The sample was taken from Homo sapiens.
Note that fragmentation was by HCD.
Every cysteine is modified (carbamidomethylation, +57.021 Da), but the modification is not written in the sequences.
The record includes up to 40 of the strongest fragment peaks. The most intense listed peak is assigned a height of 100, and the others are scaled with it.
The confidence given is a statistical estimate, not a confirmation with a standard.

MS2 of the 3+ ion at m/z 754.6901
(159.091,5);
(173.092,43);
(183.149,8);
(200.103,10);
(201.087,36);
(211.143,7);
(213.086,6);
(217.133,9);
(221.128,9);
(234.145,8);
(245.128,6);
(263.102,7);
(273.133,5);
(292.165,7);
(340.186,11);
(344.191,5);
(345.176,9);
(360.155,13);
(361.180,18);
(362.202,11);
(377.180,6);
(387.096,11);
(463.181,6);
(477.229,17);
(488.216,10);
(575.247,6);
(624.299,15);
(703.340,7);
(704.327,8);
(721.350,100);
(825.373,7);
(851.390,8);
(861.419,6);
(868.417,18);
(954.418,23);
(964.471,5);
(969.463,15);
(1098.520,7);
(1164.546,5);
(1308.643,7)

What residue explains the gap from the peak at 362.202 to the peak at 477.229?
The observed gap, 115.027, agrees with the residue mass of aspartate (D), 115.027.

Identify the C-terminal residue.
Lysine (K).

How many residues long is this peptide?
Its length is 19 residues.

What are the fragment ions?
234.145	y2
362.202	y3
477.229	y4
624.299	y5
721.350	y6
361.180	y6++
868.417	y7
969.463	y8
1308.643	y11
201.087	b2
463.181	b4
825.373	b7
954.418	b8
1164.546	b10
344.191	y3-H2O
345.176	y3-NH3
703.340	y6-H2O
704.327	y6-NH3
851.390	y7-NH3
173.092	a2
183.149	int. PL-CO
211.143	int. PL
217.133	int. FP-CO
245.128	int. FP
263.102	int. FD
292.165	int. YK
340.186	int. EPL
360.155	int. PFD
488.216	int. PFDQ
575.247	int. PFDQS

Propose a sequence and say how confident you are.
AEFDYKAEPLETFPFDQSK
Match probability: 99%